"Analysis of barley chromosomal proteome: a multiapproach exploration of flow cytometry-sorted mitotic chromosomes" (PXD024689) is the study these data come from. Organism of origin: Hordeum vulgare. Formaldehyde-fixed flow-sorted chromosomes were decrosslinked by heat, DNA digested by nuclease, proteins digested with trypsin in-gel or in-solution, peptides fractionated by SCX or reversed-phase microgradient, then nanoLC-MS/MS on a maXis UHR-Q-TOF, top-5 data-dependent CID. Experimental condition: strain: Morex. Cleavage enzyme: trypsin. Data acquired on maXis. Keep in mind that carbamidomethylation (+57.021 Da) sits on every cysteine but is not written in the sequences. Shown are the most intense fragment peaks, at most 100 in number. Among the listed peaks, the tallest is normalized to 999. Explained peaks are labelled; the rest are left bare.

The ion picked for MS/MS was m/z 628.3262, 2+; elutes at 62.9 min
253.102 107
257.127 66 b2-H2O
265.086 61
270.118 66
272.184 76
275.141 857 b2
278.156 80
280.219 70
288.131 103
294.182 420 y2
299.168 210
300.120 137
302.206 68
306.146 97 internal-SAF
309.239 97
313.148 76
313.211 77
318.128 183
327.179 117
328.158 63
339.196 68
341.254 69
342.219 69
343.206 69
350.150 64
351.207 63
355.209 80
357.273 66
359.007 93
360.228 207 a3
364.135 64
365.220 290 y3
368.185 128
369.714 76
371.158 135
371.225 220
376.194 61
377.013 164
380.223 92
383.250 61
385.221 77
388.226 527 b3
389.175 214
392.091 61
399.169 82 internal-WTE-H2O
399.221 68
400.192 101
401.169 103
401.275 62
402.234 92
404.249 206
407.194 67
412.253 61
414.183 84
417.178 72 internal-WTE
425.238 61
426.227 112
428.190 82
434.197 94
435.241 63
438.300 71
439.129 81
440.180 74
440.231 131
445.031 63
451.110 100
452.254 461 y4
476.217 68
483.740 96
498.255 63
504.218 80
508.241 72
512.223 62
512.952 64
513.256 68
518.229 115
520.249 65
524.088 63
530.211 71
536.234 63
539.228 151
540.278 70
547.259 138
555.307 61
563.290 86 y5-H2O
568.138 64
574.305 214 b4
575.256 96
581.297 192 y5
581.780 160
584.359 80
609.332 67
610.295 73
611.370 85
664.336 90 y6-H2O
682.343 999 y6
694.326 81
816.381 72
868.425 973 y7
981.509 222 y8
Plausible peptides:
* [Formyl]-FVIWTESAFK, 0.90
Modifications: formylation on the N-terminus
Molecular formula: C62H86N12O16
Theoretical neutral mass: 1254.6285 Da
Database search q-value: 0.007
Precursor neutral mass: 1254.638 Da